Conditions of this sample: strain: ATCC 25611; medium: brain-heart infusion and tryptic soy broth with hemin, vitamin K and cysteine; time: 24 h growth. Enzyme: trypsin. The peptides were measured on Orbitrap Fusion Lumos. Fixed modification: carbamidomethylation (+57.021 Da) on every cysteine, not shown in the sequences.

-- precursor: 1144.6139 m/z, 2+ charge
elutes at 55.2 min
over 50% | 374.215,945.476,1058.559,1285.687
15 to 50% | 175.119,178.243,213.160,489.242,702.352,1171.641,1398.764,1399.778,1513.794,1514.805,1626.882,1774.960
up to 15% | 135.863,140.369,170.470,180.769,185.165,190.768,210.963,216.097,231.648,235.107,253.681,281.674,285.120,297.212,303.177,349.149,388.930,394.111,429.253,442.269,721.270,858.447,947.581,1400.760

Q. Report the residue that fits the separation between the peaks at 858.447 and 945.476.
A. The match is serine (S): gap 87.029, residue mass 87.032.

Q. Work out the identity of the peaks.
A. 175.119: y1; 185.165: a2; 213.160: b2; 216.097: int. TN; 235.107: int. SF; 303.177: y3; 349.149: int. NSF; 374.215: y4; 489.242: y5; 702.352: y7; 858.447: y8; 945.476: y9; 1058.559: y10; 1171.641: y11; 1285.687: y12; 1398.764: y13; 1399.778: y13 M+1; 1513.794: y14; 1514.805: y14 M+1; 1626.882: y15

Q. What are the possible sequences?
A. VLTNSFLDLNLISK(+27.99)NVDAGAR
Posterior probability: 0.90

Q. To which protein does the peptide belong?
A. TonB-dependent receptor (CTM58_08615, A0A2M8TW07), residues 59 to 79; the same sequence is also encoded elsewhere (other genes: 12).

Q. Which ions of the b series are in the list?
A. b2.

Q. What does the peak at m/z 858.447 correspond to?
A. The peak at m/z 858.447 belongs to y8, i.e. the last 8 residues (KNVDAGAR), charge 1+.

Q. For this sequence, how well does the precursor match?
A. We calculate m/z 1144.6159, so the error is -1.7 ppm.